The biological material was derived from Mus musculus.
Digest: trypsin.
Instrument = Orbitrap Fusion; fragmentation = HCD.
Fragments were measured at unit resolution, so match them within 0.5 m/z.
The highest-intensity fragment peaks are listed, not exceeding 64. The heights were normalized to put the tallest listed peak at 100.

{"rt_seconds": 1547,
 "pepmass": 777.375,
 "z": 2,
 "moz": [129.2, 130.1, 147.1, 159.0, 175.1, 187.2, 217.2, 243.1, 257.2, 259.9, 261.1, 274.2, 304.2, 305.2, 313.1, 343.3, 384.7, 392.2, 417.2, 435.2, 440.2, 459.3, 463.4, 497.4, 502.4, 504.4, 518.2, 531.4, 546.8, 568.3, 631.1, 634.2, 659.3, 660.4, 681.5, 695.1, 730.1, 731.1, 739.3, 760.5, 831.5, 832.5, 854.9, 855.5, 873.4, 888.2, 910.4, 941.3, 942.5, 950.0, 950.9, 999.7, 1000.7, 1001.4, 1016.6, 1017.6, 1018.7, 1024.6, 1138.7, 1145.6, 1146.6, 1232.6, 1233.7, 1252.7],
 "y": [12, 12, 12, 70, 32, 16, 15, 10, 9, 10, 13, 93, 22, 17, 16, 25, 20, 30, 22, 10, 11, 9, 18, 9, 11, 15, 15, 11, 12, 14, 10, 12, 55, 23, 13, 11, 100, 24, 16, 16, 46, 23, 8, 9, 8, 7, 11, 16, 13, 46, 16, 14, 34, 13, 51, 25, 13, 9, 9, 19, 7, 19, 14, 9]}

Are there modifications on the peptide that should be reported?
Negative.

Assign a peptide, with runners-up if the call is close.
SSFSEGQTAPVASGTK (high, 99%)

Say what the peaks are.
659.3 is y7; 1016.6 is y11; 831.5 is y9; 175.1 is b2; 392.2 is y4; 1017.6 is y11 13C; 660.4 is y7 13C; 832.5 is y9 13C; 304.2 is b3-H2O; 1232.6 is y13; 1145.6 is y12; 463.4 is y5; 305.2 is y3; 1233.7 is y13 13C; 130.1 is y1-NH3; 147.1 is y1 or a2; 129.2 is y1-H2O; 1146.6 is y12 13C

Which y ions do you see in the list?
y3, y4, y5, y7, y9, y11, y12 and y13.